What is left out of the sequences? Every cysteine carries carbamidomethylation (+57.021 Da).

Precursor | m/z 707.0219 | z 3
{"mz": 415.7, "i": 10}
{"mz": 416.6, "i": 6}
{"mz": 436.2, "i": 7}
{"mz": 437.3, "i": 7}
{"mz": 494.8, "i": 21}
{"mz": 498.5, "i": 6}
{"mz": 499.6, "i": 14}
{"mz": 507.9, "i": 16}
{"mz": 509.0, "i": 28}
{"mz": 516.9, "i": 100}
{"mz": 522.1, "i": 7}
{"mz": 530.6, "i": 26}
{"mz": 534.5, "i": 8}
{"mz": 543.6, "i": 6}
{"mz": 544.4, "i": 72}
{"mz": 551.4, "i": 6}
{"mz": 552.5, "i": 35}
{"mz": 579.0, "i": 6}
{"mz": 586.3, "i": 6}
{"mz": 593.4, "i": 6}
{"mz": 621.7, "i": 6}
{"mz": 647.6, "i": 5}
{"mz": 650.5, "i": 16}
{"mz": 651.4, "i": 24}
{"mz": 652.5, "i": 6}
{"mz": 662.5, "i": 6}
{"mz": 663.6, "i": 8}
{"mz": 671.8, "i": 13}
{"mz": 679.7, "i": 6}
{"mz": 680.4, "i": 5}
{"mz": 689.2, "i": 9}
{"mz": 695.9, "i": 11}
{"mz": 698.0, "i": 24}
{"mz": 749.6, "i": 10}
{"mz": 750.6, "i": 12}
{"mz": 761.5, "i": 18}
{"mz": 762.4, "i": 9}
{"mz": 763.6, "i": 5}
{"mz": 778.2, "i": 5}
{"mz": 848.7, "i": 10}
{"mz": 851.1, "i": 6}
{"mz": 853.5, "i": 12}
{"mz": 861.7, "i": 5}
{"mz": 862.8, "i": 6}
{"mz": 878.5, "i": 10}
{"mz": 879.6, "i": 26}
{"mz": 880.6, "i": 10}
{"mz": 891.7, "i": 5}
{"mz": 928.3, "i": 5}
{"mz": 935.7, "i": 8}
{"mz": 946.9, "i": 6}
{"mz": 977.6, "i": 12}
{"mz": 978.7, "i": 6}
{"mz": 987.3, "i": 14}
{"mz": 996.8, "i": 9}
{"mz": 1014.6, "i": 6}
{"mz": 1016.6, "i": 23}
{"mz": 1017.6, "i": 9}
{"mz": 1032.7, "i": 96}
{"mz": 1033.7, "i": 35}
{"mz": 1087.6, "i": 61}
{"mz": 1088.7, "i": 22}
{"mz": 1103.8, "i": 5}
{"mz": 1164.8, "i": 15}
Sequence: AREYFEGYAPSSPSFALVK, 99%
Mods: none
Theoretical neutral mass: 2118.0422 Da
Mass error: +0.8 ppm
Explained intensity: 58%
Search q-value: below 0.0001
Source protein: Bacilliredoxin SAV1514 (SAV1514, Q99TX9)
Position in protein: 91-109
Organism: Staphylococcus aureus
Precursor neutral mass: 2118.044 Da
Assigned peaks: 516.9 [y10++] | 1032.7 [y10] | 544.4 [b9++] | 1087.6 [b9] | 1033.7 [y10 isotope] | 552.5 [y11++] | 509.0 [b8++] | 1016.6 [b8] | 1088.7 [b9 isotope] | 761.5 [y7] | 650.5 [b5-NH3] | 507.9 [y10-H2O++] | 987.3 [b18++] | 853.5 [b7] | 1017.6 [b8 isotope] | 762.4 [y7 isotope] | 935.7 [y9] | 1014.6 [y10-H2O] | 662.5 [y13++] | 1103.8 [y11]

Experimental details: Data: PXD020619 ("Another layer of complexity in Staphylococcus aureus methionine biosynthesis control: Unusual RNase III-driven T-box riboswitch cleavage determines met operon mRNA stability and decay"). Sample from Staphylococcus aureus subsp. aureus str. Newman. Proteins were digested with trypsin. Fragmentation method: CID. Fragment masses are of low resolution, good to about 0.5 m/z.